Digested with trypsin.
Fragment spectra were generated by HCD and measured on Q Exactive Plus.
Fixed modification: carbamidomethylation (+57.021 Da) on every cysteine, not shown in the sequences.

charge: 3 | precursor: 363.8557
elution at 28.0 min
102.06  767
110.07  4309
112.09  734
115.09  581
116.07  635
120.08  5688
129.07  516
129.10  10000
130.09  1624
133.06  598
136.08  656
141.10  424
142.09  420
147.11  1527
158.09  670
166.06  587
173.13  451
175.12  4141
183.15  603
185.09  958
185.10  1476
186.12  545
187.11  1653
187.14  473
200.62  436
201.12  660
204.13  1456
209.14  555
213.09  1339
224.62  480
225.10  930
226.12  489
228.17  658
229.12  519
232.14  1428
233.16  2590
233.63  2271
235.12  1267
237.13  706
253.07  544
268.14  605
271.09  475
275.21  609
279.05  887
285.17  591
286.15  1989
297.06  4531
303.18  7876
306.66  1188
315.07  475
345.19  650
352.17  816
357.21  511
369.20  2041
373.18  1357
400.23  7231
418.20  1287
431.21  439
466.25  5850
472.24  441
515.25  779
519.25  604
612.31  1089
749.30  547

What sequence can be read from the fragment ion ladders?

A precursor at m/z 363.8557 with charge 3+ means a neutral mass of 1088.545 Da.

Reading from the C-terminal end, the y series starts at water plus a proton (19.018):
y1 175.12: +156.10 = R
y2 303.18: +128.06 = Q
y3 418.20: +115.02 = D
y4 519.25: +101.05 = T
y6 749.30: +230.05 = a mass that would fit D + D
From the last y ion to the whole peptide (MH+): 340.25 = a gap (residues unknown)

These steps get as far as {340.25}{230.05}TDQR, leaving the gaps open.

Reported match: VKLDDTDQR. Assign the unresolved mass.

340.25 Da is VKL, whose residues add up to 340.247.
230.05 Da is DD, whose residues add up to 230.054.
Whole peptide: calculated 1088.546 Da, measured 1088.545.

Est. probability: 0.99
Fragment ions:
112.09 → imm. R-NH3
158.09 → y1-NH3
175.12 → y1
228.17 → b2
285.17 → y2-H2O
286.15 → y2-NH3
303.18 → y2
418.20 → y3
519.25 → y4
749.30 → y6